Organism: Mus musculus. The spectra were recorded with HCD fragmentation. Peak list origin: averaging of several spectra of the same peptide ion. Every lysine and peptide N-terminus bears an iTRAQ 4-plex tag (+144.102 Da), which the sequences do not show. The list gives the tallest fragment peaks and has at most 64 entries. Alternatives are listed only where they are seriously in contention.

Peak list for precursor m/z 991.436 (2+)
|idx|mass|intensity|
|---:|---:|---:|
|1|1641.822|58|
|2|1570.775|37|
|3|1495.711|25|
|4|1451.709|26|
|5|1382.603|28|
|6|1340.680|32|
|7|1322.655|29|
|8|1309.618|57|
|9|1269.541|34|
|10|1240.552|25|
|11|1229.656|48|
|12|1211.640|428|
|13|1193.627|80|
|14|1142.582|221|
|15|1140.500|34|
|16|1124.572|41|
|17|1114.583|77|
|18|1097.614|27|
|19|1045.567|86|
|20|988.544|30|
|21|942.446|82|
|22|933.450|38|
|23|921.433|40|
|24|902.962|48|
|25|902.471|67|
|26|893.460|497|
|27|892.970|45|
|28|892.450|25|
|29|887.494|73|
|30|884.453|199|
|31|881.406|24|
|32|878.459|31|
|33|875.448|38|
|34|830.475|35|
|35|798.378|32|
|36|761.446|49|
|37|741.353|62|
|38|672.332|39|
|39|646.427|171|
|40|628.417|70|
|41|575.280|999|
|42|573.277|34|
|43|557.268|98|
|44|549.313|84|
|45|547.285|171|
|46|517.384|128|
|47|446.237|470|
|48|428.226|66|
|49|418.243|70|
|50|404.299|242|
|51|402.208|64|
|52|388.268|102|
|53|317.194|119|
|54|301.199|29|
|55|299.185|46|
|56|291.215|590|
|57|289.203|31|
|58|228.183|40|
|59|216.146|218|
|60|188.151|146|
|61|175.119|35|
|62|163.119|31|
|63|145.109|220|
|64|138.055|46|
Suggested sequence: ATEEPS[Phospho]GTGS[Phospho]DELIK
How sure: 95%
Alternatives: ATEEPS[Phospho]GT[Phospho]GSDELIK (5%)
Same sequence; the site is what is uncertain.
Monoisotopic mass: 1980.8574 Da; Backbone bonds with an ion: 10 of 14; Source protein: Caveolae-associated protein 1 (Cavin1, O54724); Position in protein: 33-47; Protein's organism: Mus musculus; Order taken from the database: S6-S10
Fragment matches for the leading candidate: 575.28 = b4 | 291.22 = y1 | 446.24 = b3 | 404.30 = y2 | 145.11 = intact tag | 216.15 = b1 | 547.29 = a4 | 646.43 = y4 | 188.15 = a1 | 517.38 = y3 | 317.19 = b2 | 557.27 = b4-H2O | 1045.57 = y9-H3PO4 | 942.45 = parent-H3PO4++ | 887.49 = y7-H3PO4 | 418.24 = a3 | 628.42 = y4-H2O | 428.23 = b3-H2O | 741.35 = b6-H3PO4 | 1309.62 = y11-H3PO4 | 761.45 = y5 | 299.19 = b2-H2O | 672.33 = b5 | 830.48 = y6-H3PO4 | 798.38 = b7-H3PO4 | 988.54 = y8-H3PO4